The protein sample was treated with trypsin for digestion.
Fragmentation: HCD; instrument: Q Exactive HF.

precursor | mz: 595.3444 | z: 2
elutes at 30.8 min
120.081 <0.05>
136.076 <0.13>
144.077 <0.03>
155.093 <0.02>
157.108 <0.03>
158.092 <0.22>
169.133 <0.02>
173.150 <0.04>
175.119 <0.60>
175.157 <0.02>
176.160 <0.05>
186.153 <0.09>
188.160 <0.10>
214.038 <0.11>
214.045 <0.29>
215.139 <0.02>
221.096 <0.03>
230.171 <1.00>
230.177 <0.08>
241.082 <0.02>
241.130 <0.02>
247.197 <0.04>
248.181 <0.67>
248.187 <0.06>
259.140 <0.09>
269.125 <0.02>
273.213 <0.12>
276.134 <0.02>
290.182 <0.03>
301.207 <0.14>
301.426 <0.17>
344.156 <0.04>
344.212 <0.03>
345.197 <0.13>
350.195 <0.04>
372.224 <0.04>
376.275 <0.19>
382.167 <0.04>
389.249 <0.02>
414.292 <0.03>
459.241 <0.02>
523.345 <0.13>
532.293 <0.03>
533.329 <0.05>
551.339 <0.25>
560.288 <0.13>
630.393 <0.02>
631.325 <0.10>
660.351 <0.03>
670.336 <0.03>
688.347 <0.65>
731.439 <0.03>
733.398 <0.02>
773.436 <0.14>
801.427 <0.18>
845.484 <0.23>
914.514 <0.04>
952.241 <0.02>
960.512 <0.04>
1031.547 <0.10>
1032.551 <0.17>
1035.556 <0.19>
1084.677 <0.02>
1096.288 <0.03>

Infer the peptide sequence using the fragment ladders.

The neutral mass is 1188.674 Da for the 2+ precursor at m/z 595.3444.

Take water plus a proton (19.018) as the start and read the y series from the C-terminus:
y1 175.119: +156.101 = R
y3 389.249: +214.130 = maybe L/I + T; order not shown
y? 630.393: +241.144 = maybe L/I + Q; order not shown
y? 731.439: +101.046 = T
y? 845.484: +114.045 = N
From the last y ion up to MH+: 344.20 = D with the terminal +229.16

b ladder from the N-terminus, baseline proton = 1.007:
b1 345.197: +344.190 = D with the terminal +229.16
b2 459.241: +114.044 = N
b3 560.288: +101.047 = T
b4 631.325: +71.037 = A
b5 688.347: +57.022 = G
b6 801.427: +113.080 = L/I
b7 914.514: +113.087 = L/I
Taking water and the last b ion from MH+ leaves 257.16 = maybe R + T; order not shown

From b 914.514, y 175.119 and the neutral mass: 101.06 = T

The sequence assigned to this spectrum is [TMT6plex]-DNTAGILTR, and its computed mass is 1188.667 Da. The masses do not tell L from I, so that choice is not read from the ladders.

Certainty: 99%
Matched peaks:
230.171: intact tag
688.347: b5
175.119: y1
845.484: y8
158.092: y1-17
801.427: b6
773.436: a6
345.197: b1
560.288: b3
631.325: b4
259.140: y2-17
344.156: NTAG internal
372.224: y3-17
914.514: b7
157.108: y1-18
670.336: b5-18
731.439: y7
660.351: a5
532.293: a3
630.393: y6
459.241: b2
389.249: y3